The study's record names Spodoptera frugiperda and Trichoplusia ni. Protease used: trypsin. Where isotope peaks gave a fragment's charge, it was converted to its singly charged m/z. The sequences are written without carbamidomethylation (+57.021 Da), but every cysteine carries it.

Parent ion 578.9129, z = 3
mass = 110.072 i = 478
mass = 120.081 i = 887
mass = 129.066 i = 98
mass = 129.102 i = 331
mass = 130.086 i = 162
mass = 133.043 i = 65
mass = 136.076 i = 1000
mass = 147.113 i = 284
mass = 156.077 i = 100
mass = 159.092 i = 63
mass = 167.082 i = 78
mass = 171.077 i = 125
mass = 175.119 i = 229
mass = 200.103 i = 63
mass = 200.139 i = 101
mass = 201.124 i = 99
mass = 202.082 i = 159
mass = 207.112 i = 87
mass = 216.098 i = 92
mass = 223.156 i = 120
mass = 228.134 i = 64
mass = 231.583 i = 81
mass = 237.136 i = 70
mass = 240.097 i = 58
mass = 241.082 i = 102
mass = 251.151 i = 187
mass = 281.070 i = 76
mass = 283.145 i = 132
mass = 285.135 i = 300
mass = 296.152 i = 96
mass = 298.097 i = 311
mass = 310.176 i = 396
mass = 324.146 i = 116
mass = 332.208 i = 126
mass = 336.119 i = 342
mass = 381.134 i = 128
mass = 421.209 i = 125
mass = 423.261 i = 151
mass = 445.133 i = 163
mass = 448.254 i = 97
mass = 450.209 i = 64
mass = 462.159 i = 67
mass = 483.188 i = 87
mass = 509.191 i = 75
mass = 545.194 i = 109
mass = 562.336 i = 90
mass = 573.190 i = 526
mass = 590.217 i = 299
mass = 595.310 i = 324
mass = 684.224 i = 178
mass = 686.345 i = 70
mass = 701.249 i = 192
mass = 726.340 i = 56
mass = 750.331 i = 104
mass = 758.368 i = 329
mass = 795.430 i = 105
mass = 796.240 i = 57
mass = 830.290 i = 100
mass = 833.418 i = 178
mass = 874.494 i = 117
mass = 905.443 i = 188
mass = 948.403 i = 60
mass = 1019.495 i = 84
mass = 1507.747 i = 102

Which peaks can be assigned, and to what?
147.113 is y1 | 310.176 is y2 | 423.261 is y3 | 595.310 is y5 | 758.368 is y6 | 905.443 is y7 | 298.097 is b2 | 445.133 is b3 | 573.190 is b4 | 701.249 is b5 | 830.290 is b6 | 129.102 is y1-18 | 130.086 is y1-17 | 381.134 is b3-64 | 509.191 is b4-64 | 684.224 is b5-17 | 590.217 is b9-18(2+) | 133.043 is a1 | 545.194 is a4 | 336.119 is int. YGD | 483.188 is int. FYGD | 110.072 is imm. H | 120.081 is imm. F | 136.076 is imm. Y

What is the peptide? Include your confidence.
1. CHM[Oxidation]QQEFYGDIYK | 99%

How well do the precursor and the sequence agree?
That is an error of -0.5 ppm, since the calculated m/z is 578.9132.